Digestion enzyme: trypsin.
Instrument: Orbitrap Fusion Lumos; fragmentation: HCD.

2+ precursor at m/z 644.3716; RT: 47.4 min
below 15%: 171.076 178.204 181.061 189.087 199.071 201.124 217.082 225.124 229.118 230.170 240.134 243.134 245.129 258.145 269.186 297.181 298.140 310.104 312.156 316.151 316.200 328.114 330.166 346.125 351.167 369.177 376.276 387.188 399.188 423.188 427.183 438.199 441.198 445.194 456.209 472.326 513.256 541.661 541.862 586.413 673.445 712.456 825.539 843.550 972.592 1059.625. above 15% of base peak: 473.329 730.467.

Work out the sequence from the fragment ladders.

The 2+ precursor ion, m/z 644.3716, has neutral mass 1286.729 Da.

The y series is read from the C-terminus and starts from water plus a proton (19.018):
y1 376.276: +357.258 = K(+229.16)
y2 473.329: +97.053 = P
y3 586.413: +113.084 = L/I
y4 673.445: +87.032 = S
y5 730.467: +57.022 = G
y6 843.550: +113.083 = L/I
y7 972.592: +129.042 = E
y8 1059.625: +87.033 = S
MH+ minus the last y ion: 228.11 = a gap consistent with D + L/I, or E + V, or M + P

b ladder (N-terminus first), start = proton (1.007):
b2 229.118: +228.111 = a gap consistent with D + L/I, or E + V, or M + P
b3 316.151: +87.033 = S
b4 445.194: +129.043 = E

That gives [gap 228.111]SELGSLPK[+229.1629]; these steps do not settle the rest. L is written for L/I.

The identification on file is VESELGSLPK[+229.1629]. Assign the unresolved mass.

228.111 = VE (calculated 228.111)
Its calculated mass is 1286.728 Da, and the precursor gives 1286.729.

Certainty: 0.99
Peaks accounted for: [(376.276, "y1 +K[+229.1629]"), (473.329, "y2 +P"), (586.413, "y3 +L"), (673.445, "y4 +S"), (730.467, "y5 +G"), (843.550, "y6 +L"), (972.592, "y7 +E"), (1059.625, "y8 +S"), (229.118, "b2 +VE"), (316.151, "b3 +S"), (445.194, "b4 +E"), (712.456, "y5-H2O"), (825.539, "y6-H2O"), (298.140, "b3-H2O"), (427.183, "b4-H2O"), (201.124, "a2"), (189.087, "ES-CO internal"), (199.071, "ES-H2O internal"), (217.082, "ES internal"), (225.124, "EL-H2O internal"), (240.134, "LGS-H2O internal"), (243.134, "EL internal"), (258.145, "LGS internal"), (312.156, "SEL-H2O internal"), (328.114, "ESE-H2O internal"), (330.166, "SEL internal"), (346.125, "ESE internal"), (387.188, "SELG internal"), (230.170, "cleaved tag")]